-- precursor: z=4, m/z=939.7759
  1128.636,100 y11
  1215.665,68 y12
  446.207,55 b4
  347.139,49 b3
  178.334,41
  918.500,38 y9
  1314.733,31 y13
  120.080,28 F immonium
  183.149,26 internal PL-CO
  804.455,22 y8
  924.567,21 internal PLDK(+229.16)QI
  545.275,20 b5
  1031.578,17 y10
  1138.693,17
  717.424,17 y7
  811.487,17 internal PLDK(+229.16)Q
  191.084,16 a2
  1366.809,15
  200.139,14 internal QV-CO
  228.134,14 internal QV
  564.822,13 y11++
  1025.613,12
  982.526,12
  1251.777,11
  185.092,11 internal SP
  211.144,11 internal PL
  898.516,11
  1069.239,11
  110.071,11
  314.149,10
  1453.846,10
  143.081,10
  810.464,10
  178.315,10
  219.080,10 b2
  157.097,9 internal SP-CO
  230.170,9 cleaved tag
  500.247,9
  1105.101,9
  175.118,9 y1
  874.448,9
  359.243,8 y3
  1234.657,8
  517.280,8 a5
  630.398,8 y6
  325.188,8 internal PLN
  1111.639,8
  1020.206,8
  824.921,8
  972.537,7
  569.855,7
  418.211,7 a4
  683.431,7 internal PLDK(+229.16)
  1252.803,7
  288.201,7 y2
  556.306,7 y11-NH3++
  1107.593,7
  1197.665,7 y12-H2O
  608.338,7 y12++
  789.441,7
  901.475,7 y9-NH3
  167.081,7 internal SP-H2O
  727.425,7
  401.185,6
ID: SMQVVPLDK(+229.16)QITIIDSPSFIVSPLNSSSALALR [secure]
Modified residues: a TMT 6/10/11-plex tag on K9; Chemical formula: C165[13C]4H284N41[15N]O51S; Bonds covered: 15 of 32; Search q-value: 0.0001; Protein's organism: Homo sapiens; Measured neutral mass: 3755.074 Da

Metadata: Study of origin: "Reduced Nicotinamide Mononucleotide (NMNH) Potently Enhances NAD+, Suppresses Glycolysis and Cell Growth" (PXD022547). The specimen is from Homo sapiens. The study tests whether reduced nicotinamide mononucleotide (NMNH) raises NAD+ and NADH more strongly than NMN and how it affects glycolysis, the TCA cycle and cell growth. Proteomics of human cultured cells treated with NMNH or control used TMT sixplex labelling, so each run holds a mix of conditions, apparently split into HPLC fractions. Experimental condition: material: cultured cells. Protease: trypsin. Instrument = Orbitrap Fusion Lumos; fragmentation = HCD.